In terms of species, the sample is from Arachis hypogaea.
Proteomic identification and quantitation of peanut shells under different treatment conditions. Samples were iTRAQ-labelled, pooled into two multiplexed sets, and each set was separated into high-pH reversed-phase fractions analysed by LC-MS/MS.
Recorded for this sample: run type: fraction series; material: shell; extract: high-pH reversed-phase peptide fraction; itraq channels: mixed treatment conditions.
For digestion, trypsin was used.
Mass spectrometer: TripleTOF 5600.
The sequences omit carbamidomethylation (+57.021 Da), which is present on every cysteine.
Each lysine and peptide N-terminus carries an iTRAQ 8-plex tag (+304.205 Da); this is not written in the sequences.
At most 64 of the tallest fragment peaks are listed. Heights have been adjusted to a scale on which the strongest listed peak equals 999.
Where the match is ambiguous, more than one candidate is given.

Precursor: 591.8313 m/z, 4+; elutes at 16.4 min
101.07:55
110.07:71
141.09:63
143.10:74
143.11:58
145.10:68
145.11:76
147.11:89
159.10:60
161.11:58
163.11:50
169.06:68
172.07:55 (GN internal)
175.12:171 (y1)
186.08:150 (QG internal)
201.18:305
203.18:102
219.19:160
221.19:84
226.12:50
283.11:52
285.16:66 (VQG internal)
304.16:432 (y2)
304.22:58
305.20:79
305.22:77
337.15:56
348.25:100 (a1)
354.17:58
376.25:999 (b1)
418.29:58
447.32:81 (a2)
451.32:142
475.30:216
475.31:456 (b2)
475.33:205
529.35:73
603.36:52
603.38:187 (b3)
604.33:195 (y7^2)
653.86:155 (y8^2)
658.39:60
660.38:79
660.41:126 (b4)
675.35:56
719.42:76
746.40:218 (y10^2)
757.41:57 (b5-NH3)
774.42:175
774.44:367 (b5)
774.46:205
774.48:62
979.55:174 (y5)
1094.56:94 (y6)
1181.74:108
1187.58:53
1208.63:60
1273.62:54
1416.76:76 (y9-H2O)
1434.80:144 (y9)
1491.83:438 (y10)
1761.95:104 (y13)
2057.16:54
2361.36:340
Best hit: AVQGNVGQVLDQKDER 99%
Modified residues: only the fixed ones; Chemical formula: C86[13C]14H170N30[15N]2O33; Calculated monoisotopic mass: 2363.3018 Da; Share of listed intensity explained: 55%; Backbone bonds with an ion: 13 of 15; Order not fixed by the main ion series: Q12-D14